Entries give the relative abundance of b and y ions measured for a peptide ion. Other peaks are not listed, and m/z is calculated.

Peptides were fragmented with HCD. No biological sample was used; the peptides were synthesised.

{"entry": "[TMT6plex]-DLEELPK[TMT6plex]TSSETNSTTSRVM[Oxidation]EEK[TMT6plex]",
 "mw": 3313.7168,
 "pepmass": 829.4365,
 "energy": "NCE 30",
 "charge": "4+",
 "data": [[345.197,2,"b1"],[376.276,1,"y1"],[458.281,1,"b2"],[505.318,1,"y2"],[587.324,1,"b3"],[634.361,1,"y3"],[642.384,2,"b7++"],[692.908,1,"b8++"],[716.366,2,"b4"],[736.424,1,"b9++"],[779.940,1,"b10++"],[812.427,1,"b18+++"],[814.412,1,"y12++"],[829.432,100,"y18+++"],[844.461,1,"b11++"],[867.126,1,"y19+++"]]}

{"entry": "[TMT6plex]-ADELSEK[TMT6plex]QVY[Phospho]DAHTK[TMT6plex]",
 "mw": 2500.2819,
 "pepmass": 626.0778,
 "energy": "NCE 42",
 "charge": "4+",
 "data": [[301.207,7,"b1"],[307.695,21,"y3++"],[343.213,8,"y4++"],[376.276,46,"y1"],[400.727,2,"y5++"],[416.234,26,"b2"],[477.323,100,"y2"],[522.242,2,"y6++"],[545.277,30,"b3"],[571.776,1,"y7++"],[614.382,15,"y3"],[616.350,24,"b7++"],[658.361,15,"b4"],[680.380,28,"b8++"],[685.419,7,"y4"],[729.914,8,"b9++"],[745.393,7,"b5"],[800.446,5,"y5"],[851.429,4,"b10++"],[874.436,8,"b6"],[908.942,21,"b11++"],[944.461,5,"b12++"],[1043.476,3,"y6"],[1142.544,1,"y7"]]}

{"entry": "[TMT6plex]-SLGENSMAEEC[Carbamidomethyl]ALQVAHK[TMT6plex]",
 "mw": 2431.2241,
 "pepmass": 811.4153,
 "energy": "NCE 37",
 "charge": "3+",
 "data": [[257.171,29,"y2++"],[292.690,16,"y3++"],[317.202,10,"b1"],[342.224,7,"y4++"],[376.276,90,"y1"],[406.253,8,"y5++"],[430.286,10,"b2"],[462.795,5,"y6++"],[487.308,5,"b3"],[498.314,2,"y7++"],[513.335,88,"y2"],[578.329,4,"y8++"],[584.372,100,"y3"],[616.350,18,"b4"],[683.440,48,"y4"],[730.393,21,"b5"],[742.890,2,"y11++"],[817.425,55,"b6"],[924.583,15,"y6"],[948.466,50,"b7"],[995.620,8,"y7"],[1019.503,37,"b8"],[1148.546,22,"b9"],[1155.651,5,"y8"],[1277.588,14,"b10"],[1437.619,5,"b11"],[1508.656,5,"b12"],[1621.740,4,"b13"]]}

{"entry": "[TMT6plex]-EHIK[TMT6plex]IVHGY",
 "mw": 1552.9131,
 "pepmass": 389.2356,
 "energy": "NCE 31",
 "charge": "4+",
 "data": [[182.081,24,"y1"],[239.103,13,"y2"],[248.639,16,"b2++"],[305.182,4,"b3++"],[322.876,48,"b4+++"],[359.213,56,"b1"],[360.571,28,"b5+++"],[376.162,27,"y3"],[393.594,5,"b6+++"],[458.287,3,"b8+++"],[473.290,17,"y6++"],[475.230,4,"y4"],[483.810,67,"b4++"],[496.272,100,"b2"],[529.832,6,"y7++"],[540.352,43,"b5++"],[588.314,5,"y5"],[589.887,28,"b6++"],[609.356,4,"b3"]]}

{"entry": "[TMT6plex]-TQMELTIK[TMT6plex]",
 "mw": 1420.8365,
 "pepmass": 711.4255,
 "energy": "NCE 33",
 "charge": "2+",
 "data": [[331.218,42,"b1"],[376.276,100,"y1"],[459.276,37,"b2"],[489.360,29,"y2"],[590.317,19,"b3"],[590.407,42,"y3"],[703.492,30,"y4"],[719.360,55,"b4"],[832.444,20,"b5"],[832.534,13,"y5"],[933.491,29,"b6"],[963.575,18,"y6"],[1046.575,19,"b7"],[1091.633,16,"y7"]]}

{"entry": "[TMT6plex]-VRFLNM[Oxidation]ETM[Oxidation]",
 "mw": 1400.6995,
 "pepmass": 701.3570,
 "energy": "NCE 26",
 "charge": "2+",
 "data": [[166.053,37,"y1"],[267.101,35,"y2"],[329.239,8,"b1"],[396.144,2,"y3"],[430.271,6,"b5++"],[485.340,7,"b2"],[503.789,12,"b6++"],[543.179,4,"y4"],[568.310,59,"b7++"],[618.834,100,"b8++"],[632.408,5,"b3"],[657.222,7,"y5"],[745.492,16,"b4"],[859.535,14,"b5"],[1006.571,7,"b6"],[1073.475,9,"y8"],[1135.613,22,"b7"],[1236.661,23,"b8"]]}

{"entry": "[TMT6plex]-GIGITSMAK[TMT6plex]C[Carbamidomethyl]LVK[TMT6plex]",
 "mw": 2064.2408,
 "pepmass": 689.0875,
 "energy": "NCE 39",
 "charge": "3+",
 "data": [[287.192,54,"b1"],[376.276,100,"y1"],[400.276,32,"b2"],[457.297,51,"b3"],[475.344,30,"y2"],[553.362,8,"y5++"],[570.381,28,"b4"],[588.428,14,"y3"],[588.881,4,"y6++"],[654.401,4,"y7++"],[659.402,11,"b9++"],[671.429,20,"b5"],[697.917,7,"y8++"],[739.417,21,"b10++"],[748.459,39,"y4"],[758.461,24,"b6"],[795.959,14,"b11++"],[833.493,13,"y11++"],[845.493,10,"b12++"],[889.501,17,"b7"],[960.539,20,"b8"],[1105.717,6,"y5"],[1176.754,4,"y6"],[1495.874,4,"y9"]]}

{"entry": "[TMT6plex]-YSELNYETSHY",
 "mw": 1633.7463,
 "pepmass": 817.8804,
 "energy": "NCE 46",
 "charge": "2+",
 "data": [[319.140,18,"y2"],[393.234,26,"b1"],[406.172,3,"y3"],[480.266,28,"b2"],[507.220,1,"y4"],[609.308,100,"b3"],[722.392,46,"b4"],[836.435,66,"b5"],[999.498,8,"b6"],[1128.541,5,"b7"]]}